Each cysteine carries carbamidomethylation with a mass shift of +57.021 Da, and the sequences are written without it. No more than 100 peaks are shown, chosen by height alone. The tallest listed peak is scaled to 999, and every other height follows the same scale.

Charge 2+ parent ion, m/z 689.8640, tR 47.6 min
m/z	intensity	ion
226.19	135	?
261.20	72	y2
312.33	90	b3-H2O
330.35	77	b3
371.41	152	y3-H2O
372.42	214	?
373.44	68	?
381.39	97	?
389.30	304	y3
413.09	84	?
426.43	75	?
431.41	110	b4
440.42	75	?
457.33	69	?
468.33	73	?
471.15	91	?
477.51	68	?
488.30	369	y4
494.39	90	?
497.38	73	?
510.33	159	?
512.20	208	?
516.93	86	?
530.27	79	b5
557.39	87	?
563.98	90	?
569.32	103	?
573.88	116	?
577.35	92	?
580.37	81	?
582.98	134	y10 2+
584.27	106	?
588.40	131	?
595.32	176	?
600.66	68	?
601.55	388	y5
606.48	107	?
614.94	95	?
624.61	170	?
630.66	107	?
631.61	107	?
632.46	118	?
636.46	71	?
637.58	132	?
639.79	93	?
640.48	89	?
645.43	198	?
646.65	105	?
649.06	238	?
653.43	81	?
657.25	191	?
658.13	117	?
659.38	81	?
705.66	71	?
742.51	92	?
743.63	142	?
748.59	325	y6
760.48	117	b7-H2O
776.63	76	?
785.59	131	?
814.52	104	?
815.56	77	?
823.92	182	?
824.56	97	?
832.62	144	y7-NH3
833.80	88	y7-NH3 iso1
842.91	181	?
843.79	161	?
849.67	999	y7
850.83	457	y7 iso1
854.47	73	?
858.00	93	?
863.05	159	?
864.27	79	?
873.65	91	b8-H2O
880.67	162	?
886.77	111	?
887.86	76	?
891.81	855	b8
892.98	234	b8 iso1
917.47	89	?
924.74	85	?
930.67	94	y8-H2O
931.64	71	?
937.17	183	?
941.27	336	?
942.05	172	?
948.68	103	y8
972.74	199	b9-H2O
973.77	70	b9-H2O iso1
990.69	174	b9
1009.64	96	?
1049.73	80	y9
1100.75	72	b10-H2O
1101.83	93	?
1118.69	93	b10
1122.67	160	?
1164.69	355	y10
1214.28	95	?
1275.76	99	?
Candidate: LTDTVTM(+15.99)LVQNK
ID confidence: 0.99
PTMs: oxidation on M7 | Chemical formula: C58H103N15O21S | Mass error: -2.8 ppm | Share of listed intensity explained: 43% | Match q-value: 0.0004 | Taxon: Drosophila melanogaster | Stretches of unproven order: L1-T2, N11-K12

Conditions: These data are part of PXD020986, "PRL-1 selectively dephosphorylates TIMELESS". The sample was obtained from Drosophila melanogaster. The protein sample was treated with trypsin for digestion. The instrument was LTQ Orbitrap Elite, and the fragmentation method was CID. Fragment masses are of low resolution, good to about 0.5 m/z.